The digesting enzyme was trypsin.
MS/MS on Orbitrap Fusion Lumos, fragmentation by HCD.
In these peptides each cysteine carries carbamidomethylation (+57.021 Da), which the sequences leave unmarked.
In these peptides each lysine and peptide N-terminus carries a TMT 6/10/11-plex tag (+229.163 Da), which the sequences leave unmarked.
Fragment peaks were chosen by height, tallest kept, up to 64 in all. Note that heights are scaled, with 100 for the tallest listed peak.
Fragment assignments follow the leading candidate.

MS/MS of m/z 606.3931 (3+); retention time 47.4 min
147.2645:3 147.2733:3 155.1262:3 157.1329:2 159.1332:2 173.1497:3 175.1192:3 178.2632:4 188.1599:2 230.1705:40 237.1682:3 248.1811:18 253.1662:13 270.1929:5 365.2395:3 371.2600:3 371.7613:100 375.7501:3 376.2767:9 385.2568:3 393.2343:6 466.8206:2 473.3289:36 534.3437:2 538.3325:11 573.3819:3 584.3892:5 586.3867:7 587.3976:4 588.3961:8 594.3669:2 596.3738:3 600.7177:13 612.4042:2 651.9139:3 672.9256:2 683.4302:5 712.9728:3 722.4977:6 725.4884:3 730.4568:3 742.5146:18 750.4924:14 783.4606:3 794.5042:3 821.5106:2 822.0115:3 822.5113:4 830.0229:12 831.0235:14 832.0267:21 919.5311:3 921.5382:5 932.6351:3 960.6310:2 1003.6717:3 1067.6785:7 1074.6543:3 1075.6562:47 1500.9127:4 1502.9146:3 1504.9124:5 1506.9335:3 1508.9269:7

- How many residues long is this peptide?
  Residue count: 9.

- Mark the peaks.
  tag ion at 230.17 | y2^2 at 237.17 | LR internal at 270.19 | a1 at 365.24 | y4^2 at 371.76 | b2^2 at 375.75 | y1 at 376.28 | b1 at 393.23 | y2 at 473.33 | y7^2 at 534.34 | b5^2 at 538.33 | precursor-NH3^3 at 600.72 | y3-NH3 at 612.40 | b7^2 at 672.93 | KPLD internal at 683.43 | y8^2 at 712.97 | a2 at 722.50 | y4-NH3 at 725.49 | y4 at 742.51 | b2 at 750.49 | a4 at 932.64 | b4 at 960.63 | y7 at 1067.68 | b5 at 1075.66

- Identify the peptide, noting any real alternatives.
  YKPLDLRPK [firm, 99%]

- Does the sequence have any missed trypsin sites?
  None present.

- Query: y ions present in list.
  y1, y2, y4, y7 and y8.

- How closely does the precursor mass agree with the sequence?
  Error in ppm: +1.7 (calculated m/z 606.3921).